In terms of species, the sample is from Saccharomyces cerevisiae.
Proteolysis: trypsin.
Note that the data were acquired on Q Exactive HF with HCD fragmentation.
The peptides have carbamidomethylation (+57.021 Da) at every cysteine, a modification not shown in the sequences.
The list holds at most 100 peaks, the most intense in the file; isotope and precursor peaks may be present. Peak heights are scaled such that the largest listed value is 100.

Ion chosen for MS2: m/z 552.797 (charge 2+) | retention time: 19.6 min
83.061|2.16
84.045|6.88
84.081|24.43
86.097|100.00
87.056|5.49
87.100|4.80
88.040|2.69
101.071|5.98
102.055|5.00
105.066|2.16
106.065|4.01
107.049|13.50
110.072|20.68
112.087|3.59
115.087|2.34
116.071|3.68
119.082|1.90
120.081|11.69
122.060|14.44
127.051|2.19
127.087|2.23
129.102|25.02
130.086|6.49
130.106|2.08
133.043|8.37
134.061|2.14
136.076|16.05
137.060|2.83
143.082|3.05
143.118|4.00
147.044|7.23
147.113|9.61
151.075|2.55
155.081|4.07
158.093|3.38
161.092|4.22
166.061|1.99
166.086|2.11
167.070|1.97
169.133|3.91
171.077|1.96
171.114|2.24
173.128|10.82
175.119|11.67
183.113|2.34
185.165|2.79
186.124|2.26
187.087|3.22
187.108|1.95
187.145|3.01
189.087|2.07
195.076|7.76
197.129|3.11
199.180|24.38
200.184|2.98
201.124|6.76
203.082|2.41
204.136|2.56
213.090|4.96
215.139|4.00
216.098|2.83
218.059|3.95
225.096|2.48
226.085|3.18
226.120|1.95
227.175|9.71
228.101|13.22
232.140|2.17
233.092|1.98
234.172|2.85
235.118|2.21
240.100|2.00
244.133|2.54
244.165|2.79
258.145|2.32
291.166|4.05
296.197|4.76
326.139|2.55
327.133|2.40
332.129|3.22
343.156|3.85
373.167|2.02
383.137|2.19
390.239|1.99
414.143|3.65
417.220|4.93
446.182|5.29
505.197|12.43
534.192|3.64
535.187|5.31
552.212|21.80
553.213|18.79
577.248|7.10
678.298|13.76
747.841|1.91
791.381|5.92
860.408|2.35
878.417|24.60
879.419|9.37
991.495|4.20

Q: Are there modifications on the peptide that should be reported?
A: Modifications to report: none.

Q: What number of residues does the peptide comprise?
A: It has 10 residues.

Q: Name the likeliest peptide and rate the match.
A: {"ILSLTCGQGR": 0.99}

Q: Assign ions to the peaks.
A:
* 84.045 = Q-NH3 immonium
* 86.097 = L/I immonium
* 87.100 = L/I immonium 13C
* 101.071 = Q immonium
* 112.087 = R-NH3 immonium
* 133.043 = C(cam) immonium
* 158.093 = y1-NH3
* 175.119 = y1
* 199.180 = a2
* 200.184 = a2 13C
* 227.175 = b2
* 232.140 = y2
* 296.197 = b3-H2O
* 417.220 = y4
* 577.248 = y5
* 678.298 = y6
* 791.381 = y7
* 860.408 = y8-H2O
* 878.417 = y8
* 879.419 = y8 13C
* 991.495 = y9

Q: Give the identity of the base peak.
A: The peak at m/z 86.097 comes from L/I immonium, that is, the immonium ion of leucine or isoleucine.

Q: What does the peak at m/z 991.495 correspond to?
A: The m/z 991.495 peak is y9, meaning the last 9 residues (LSLTCGQGR), charge 1+.

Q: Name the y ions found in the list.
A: y1, y2, y4, y5, y6, y7, y8 and y9.

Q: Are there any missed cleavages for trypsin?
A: Zero.